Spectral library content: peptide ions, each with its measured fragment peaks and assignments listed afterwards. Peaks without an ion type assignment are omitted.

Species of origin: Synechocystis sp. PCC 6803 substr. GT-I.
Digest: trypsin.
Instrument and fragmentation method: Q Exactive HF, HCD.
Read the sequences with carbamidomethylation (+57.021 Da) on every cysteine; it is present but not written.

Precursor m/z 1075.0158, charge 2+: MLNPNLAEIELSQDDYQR
175.119 12 y1
212.103 35 NP internal
217.137 28 a2
228.134 9 LN internal
245.132 25 b2
303.177 7 y2
325.187 28 LNP internal
326.146 8 NPN internal
359.175 27 b3
396.224 11 PNLA internal
439.230 11 LNPN internal
466.241 21 y3
525.268 20 PNLAE internal
553.245 8 b5-NH3
570.271 7 b5
581.268 19 y4
638.349 11 PNLAEI internal
666.328 12 b6-NH3
683.354 17 b6
696.295 12 y5
737.365 8 b7-NH3
754.391 9 b7
824.354 18 y6
883.435 10 b8
886.925 6 y15-H2O++
887.421 8 y15-NH3++
895.932 32 y15++
911.386 66 y7
1024.470 48 y8
1135.501 8 y9-H2O
1153.512 77 y9
1266.597 63 y10
1377.629 9 y11-H2O
1395.640 71 y11
1466.677 100 y12
1579.761 26 y13
1693.805 12 y14
1790.858 50 y15
Chance of being right: 0.99

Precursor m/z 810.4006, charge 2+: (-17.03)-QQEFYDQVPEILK
120.081 18 immonium F
129.102 6 y1-H2O
130.086 6 y1-NH3
136.076 12 immonium Y
147.113 12 y1
212.103 8 a2
227.103 9 PE internal
240.098 57 b2
244.093 5 DQ internal
260.197 16 y2
340.187 21 PEI internal
341.146 9 a3
343.162 5 DQV internal
352.114 12 b3-NH3
369.141 100 b3
373.281 8 y3
407.156 7 YDQ internal
426.167 6 FYD internal
453.271 8 PEIL internal
488.215 13 a4
516.209 36 b4
554.225 6 FYDQ internal
599.377 100 y5
679.274 11 b5
698.445 22 y6
826.504 11 y7
941.531 48 y8
1021.425 6 b8
1104.594 32 y9
1251.664 7 y10
Chance of being right: 0.99

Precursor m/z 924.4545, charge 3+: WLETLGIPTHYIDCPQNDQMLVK
246.181 10 y2
272.176 100 a2
300.171 42 b2
359.264 8 y3
429.214 17 b3
499.230 8 PTHY internal
512.251 10 b4-H2O
530.260 9 b4
536.776 8 y9++
612.318 10 PTHYI internal
618.363 15 y5
625.334 8 b5-H2O
727.339 13 PTHYID internal
847.437 8 y7
880.907 11 y14++
979.959 57 y16++
1065.013 31 y18++
1072.546 34 y9
1121.556 12 y19++
1172.079 15 y20++
1172.579 26 y20++ isotope
1228.094 13 y21-NH3++
1232.575 28 y10
1236.598 25 y21++
1293.137 10 y22++
1347.605 26 y11
1460.690 18 y12
1623.746 16 y13
1958.909 13 y16
Chance of being right: 0.99